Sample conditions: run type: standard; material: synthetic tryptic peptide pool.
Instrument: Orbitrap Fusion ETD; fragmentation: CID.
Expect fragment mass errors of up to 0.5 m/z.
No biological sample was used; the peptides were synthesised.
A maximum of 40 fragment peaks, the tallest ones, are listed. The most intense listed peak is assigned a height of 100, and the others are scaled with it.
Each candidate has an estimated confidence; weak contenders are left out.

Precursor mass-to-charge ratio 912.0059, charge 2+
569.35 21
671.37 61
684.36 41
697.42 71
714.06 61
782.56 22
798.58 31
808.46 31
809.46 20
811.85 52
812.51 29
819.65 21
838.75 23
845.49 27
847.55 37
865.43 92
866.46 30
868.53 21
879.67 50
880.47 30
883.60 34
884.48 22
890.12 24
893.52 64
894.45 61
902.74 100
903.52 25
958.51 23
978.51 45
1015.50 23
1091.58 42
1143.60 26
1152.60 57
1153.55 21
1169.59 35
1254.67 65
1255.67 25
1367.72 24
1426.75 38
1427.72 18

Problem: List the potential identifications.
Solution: PSTGLIYLIGHPEGQIK (99%)

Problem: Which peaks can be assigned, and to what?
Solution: y6 at 671.37, y7 at 808.46, y8 at 865.43, y9 at 978.51, y10 at 1091.58, y11 at 1254.67, y12 at 1367.72, y12^2 at 684.36, b6 at 569.35, b8 at 845.49, b9 at 958.51, b10 at 1015.50, b11 at 1152.60, b15^2 at 782.56, prec-H2O^2 at 902.74, y7+i at 809.46, y8+i at 866.46, b11+i at 1153.55, y11+i at 1255.67

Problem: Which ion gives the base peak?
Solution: The identity of the m/z 902.74 peak is prec-H2O^2: the whole peptide after loss of water.

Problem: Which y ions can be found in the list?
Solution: y6, y7, y8, y9, y10, y11 and y12.

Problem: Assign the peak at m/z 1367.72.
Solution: The peak at m/z 1367.72 is assigned to y12, which represents the last 12 residues (IYLIGHPEGQIK), charge 1+.

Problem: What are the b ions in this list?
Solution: b6, b8, b9, b10, b11 and b15.